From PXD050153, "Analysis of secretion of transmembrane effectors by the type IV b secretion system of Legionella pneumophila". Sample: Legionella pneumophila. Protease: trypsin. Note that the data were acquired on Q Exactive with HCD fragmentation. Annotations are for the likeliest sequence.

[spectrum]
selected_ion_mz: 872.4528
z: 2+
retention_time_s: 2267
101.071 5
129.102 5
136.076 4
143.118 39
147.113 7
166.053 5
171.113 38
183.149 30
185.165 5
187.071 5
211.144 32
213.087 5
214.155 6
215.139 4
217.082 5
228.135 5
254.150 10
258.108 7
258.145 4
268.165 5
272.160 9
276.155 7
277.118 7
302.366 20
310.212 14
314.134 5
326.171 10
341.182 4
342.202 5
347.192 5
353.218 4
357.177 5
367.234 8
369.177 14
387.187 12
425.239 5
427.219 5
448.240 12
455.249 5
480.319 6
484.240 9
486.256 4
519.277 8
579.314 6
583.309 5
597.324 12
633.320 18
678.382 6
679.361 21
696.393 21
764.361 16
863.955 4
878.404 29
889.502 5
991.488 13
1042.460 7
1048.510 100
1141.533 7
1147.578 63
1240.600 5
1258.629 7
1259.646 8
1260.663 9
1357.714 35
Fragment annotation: y(1) +K at 147.113, y(2) +E at 276.155, y(3) +A at 347.192, y(4) +T at 448.240, y(6) +GQ at 633.320, y(7) +M at 764.361, y(8) +N at 878.404, y(9) +L at 991.488, y(10) +G at 1048.510, y(11) +V at 1147.578, y(12) +I at 1260.663, y(13) +P at 1357.714, y(13)^2 at 679.361, b(2) +GL at 171.113, b(3) +T at 272.160, b(4) +D at 387.187, b(5) +P at 484.240, b(6) +I at 597.324, b(7) +V at 696.393, y(1)-18 at 129.102, y(2)-18 at 258.145, b(3)-18 at 254.150, b(4)-18 at 369.177, b(6)-18 at 579.314, b(7)-18 at 678.382, a(2) at 143.118, internal PI-28 at 183.149, internal PI at 211.144, internal DP at 213.087, internal LT at 215.139, internal TD at 217.082, internal LN at 228.135, internal PIV at 310.212, internal TDP at 314.134, internal DPI at 326.171, internal PIVG at 367.234, internal DPIV at 425.239, internal LTDP at 427.219, internal PIVGL at 480.319, Imm-Q at 101.071
Ranking:
#1 GLTDPIVGLNMGQTAEK - very strong
PTMs: none | Precursor error: +2.2 ppm | Explained intensity: 82% | Bond coverage: 14 of 16 | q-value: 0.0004 | Precursor neutral mass: 1742.891 Da | Order not shown by the fragments: G1-L2, G12-Q13